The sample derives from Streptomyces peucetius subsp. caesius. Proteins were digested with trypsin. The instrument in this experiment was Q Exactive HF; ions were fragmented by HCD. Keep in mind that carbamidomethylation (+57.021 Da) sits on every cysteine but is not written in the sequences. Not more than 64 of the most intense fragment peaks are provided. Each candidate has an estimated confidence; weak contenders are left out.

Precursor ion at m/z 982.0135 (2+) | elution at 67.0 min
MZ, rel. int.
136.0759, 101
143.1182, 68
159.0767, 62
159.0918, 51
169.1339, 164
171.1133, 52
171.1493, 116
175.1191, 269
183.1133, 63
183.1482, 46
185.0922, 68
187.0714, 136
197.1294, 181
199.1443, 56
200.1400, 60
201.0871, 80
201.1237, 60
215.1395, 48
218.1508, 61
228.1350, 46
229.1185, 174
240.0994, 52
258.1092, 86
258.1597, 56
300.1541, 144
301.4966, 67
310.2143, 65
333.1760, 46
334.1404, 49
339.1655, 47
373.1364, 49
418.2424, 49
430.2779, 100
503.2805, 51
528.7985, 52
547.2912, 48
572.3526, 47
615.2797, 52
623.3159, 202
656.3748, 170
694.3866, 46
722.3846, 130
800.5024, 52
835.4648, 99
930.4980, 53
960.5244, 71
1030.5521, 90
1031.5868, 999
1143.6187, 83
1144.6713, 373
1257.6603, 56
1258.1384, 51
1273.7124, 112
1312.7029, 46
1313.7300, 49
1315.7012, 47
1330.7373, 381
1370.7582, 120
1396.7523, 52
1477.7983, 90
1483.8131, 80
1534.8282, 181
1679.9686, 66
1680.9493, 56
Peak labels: {"y1": 175.1191, "y5": 623.3159, "y6": 722.3846, "y7": 835.4648, "y9": 1031.5868, "y10": 1144.6713, "y11": 1273.7124, "y12": 1330.7373, "y13": 1477.7983, "y14": 1534.8282, "b2": 229.1185, "b3": 300.1541, "b6-H2O": 615.2797, "a2": 201.1237, "internal DA-CO": 159.0767, "internal PV-CO": 169.1339, "internal DA": 187.0714, "internal PV": 197.1294, "internal AE": 201.0871, "internal AEG-H2O": 240.0994, "internal AEG": 258.1092, "internal LPV": 310.2143, "internal EGF": 334.1404, "internal DAEG": 373.1364, "imm Y": 136.0759}
Call: LDAEGFGELPVIVGYLDR
Reliability: confident
Calculated monoisotopic mass: 1962.0098 Da; Share of listed intensity explained: 63%; Bond coverage: 12 of 17; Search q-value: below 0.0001; Protein: Glutamine-dependent NAD(+) synthetase (nadE, A0ABY6I461); Species: Streptomyces peucetius; Observed mass: 1962.012 Da